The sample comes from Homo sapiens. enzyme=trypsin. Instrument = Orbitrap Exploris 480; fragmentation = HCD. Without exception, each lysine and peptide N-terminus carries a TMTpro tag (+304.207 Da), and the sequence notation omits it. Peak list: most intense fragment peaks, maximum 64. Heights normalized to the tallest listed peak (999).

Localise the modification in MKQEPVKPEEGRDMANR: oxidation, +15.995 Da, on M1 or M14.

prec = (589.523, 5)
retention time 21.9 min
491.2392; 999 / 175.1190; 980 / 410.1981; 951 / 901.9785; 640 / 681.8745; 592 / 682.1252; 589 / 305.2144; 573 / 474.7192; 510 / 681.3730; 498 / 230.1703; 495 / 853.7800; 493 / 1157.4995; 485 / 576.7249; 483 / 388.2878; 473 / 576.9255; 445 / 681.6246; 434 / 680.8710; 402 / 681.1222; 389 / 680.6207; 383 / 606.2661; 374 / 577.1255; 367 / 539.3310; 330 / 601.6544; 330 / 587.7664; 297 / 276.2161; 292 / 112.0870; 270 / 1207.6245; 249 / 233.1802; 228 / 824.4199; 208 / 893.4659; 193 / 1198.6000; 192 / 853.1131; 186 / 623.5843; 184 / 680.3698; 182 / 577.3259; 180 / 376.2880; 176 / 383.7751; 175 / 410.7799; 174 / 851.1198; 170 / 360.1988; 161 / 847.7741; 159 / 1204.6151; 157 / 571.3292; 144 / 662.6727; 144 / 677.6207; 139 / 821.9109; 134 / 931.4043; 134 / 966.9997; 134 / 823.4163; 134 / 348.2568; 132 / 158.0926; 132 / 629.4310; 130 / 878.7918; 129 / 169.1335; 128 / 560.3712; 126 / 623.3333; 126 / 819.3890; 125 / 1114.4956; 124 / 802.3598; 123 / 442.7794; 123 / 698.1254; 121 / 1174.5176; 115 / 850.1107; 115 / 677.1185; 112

M1 accounts for y7²⁺ at 410.1981, y4 at 491.2392 and y13²⁺ at 901.9785, which M14 cannot do. The site is M1, and the peptide is written M(+15.99)KQEPVKPEEGRDMANR.

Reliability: almost certain, 99%
Fragment ions:
| m/z | ion |
|---|---|
| 112.0870 | imm R-NH3 |
| 158.0926 | y1-NH3 |
| 175.1190 | y1 |
| 305.2144 | cleaved tag |
| 360.1988 | y3 |
| 410.1981 | y7²⁺ |
| 442.7794 | b2²⁺ |
| 474.7192 | y8²⁺ |
| 491.2392 | y4 |
| 571.3292 | b4²⁺ |
| 576.7249 | precursor-CH4SO⁵⁺ |
| 576.9255 | precursor-CH4SO⁵⁺ isotope |
| 577.1255 | precursor-CH4SO⁵⁺ 2nd isotope |
| 577.3259 | precursor-CH4SO⁵⁺ 3rd isotope |
| 587.7664 | y10²⁺ |
| 601.6544 | y13³⁺ |
| 606.2661 | y5 |
| 629.4310 | internal PVK |
| 802.3598 | y7-NH3 |
| 819.3890 | y7 |
| 893.4659 | y13-NH3²⁺ |
| 901.9785 | y13²⁺ |
| 931.4043 | y8-NH3 |
| 1157.4995 | y10-NH3 |
| 1174.5176 | y10 |